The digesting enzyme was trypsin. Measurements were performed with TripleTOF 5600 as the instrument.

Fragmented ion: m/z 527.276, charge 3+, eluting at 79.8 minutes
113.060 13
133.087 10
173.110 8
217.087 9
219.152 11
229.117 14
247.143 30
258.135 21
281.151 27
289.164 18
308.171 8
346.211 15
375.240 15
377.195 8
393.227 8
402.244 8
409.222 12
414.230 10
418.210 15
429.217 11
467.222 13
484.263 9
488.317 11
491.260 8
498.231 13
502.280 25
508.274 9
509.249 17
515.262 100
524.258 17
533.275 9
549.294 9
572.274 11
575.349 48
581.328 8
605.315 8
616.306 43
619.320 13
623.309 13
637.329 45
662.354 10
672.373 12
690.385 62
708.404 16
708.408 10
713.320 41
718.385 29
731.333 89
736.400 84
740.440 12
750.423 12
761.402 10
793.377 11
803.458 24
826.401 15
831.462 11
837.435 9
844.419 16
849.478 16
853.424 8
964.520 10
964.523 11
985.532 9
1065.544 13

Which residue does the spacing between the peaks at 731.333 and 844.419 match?
The residue mass of leucine or isoleucine (L/I) is 113.084, which matches the gap of 113.086.

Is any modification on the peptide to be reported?
No modifications to list.

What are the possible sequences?
IGHTVEVLDTPENR
Probability correct: 99%
Other candidates: -

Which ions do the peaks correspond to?
- 229.117: VE internal
- 258.135: y4++
- 289.164: y2+
- 308.171: b3+
- 409.222: b4+
- 418.210: y3+
- 467.222: HTVE internal
- 498.231: y4-NH3+
- 515.262: y4+
- 533.275: b10++
- 616.306: y5+
- 619.320: b6-H2O+
- 637.329: b6+
- 708.404: a7+
- 713.320: y6-H2O+
- 718.385: b7-H2O+
- 731.333: y6+
- 736.400: b7+
- 826.401: y7-H2O+
- 831.462: b8-H2O+
- 844.419: y7+
- 849.478: b8+
- 964.520: b9+
- 1065.544: b10+

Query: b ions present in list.
b3, b4, b6, b7, b8, b9 and b10.